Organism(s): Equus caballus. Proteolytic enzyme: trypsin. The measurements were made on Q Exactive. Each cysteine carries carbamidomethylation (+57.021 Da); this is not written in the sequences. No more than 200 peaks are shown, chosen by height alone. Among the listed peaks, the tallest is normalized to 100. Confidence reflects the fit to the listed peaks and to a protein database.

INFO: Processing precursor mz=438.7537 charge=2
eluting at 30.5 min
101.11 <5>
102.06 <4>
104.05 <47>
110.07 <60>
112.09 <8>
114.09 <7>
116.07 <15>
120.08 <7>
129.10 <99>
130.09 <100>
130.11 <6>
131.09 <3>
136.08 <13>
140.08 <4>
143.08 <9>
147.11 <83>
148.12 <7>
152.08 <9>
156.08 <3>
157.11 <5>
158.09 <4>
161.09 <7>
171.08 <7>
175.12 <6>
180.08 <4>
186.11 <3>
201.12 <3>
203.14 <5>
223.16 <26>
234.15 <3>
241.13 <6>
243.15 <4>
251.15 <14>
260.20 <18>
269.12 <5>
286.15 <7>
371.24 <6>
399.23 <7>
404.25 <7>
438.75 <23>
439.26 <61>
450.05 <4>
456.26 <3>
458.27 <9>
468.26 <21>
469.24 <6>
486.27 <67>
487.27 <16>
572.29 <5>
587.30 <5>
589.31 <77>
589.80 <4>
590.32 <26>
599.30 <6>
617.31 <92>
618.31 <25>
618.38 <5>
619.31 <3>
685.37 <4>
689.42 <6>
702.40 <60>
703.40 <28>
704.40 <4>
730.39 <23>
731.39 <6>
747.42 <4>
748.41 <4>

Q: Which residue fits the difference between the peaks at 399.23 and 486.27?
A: The distance between the peaks is 87.04, which fits the residue mass of serine (S), 87.03.

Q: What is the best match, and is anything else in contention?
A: REISMLK (0.98)

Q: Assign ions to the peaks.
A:
ion	m/z
y_1-NH3	130.09
y_1-H2O	129.10
b_5	617.31
y_1	147.11
a_5	589.31
b_4	486.27
a_6	702.40
Imm-M	104.05
a_6 isotope	703.40
a_5 isotope	590.32
b_5 isotope	618.31
b_6	730.39
precursor++	438.75
b_4-H2O	468.26
y_2	260.20
b_4 isotope	487.27
a_4	458.27
Imm-R-NH3	112.09
b_3	399.23
b_2	286.15
y_1 isotope	148.12
y_1-H2O isotope	130.11
b_6 isotope	731.39
b_5-H2O	599.30
a_3	371.24
b_4-NH3	469.24
b_2-NH3	269.12
Imm-K	101.11
Imm-E	102.06
a_6 2nd isotope	704.40
y_1-NH3 isotope	131.09
b_5 2nd isotope	619.31
IS internal	201.12

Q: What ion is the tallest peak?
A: What appears at m/z 130.09 is y_1-NH3, namely the last residue (K), charge 1+ after loss of ammonia.

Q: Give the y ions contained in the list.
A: y1 and y2.

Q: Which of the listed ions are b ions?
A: b2, b3, b4, b5 and b6.